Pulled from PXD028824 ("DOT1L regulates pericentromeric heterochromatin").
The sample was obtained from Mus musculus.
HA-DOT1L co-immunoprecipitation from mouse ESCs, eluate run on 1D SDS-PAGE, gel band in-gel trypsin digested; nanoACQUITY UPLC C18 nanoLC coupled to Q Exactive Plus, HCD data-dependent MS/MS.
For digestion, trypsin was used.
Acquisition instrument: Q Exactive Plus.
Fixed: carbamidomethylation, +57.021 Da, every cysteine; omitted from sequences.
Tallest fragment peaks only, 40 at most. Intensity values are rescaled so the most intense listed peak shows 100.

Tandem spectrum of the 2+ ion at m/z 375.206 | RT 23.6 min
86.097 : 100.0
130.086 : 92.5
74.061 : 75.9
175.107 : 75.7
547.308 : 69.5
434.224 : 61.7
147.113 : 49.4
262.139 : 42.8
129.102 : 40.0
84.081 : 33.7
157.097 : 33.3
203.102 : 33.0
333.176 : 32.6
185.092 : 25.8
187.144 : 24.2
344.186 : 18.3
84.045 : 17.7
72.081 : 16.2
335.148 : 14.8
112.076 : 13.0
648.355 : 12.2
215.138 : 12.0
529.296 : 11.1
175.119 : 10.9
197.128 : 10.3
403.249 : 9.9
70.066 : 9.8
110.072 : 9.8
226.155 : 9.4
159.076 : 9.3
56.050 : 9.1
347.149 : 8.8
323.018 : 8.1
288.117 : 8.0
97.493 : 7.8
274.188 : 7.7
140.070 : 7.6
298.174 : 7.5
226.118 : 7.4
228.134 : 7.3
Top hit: TTLTADK
Certainty: confident
Alternative assignments: nothing close
Modified residues: none; Elemental formula: C31H56N8O13; Calculated monoisotopic mass: 748.3967 Da; Matched intensity: 78%; Bond coverage: 6 of 6; Source protein: Igh protein (Igh, Q91WT1); Position in protein: 87-93; Stretches of unproven order: none
Fragment assignments:
* 86.097 = imm L/I
* 130.086 = y(1)-NH3
* 74.061 = a(1)
* 175.107 = a(2)
* 547.308 = y(5)
* 434.224 = y(4)
* 147.113 = y(1)
* 262.139 = y(2)
* 129.102 = y(1)-H2O
* 84.081 = imm K-NH3
* 203.102 = b(2)
* 333.176 = y(3)
* 185.092 = b(2)-H2O
* 187.144 = int(TL-CO)
* 648.355 = y(6)
* 215.138 = int(TL)
* 529.296 = y(5)-H2O
* 197.128 = int(TL-H2O)
* 288.117 = int(TAD)
* 298.174 = b(3)-H2O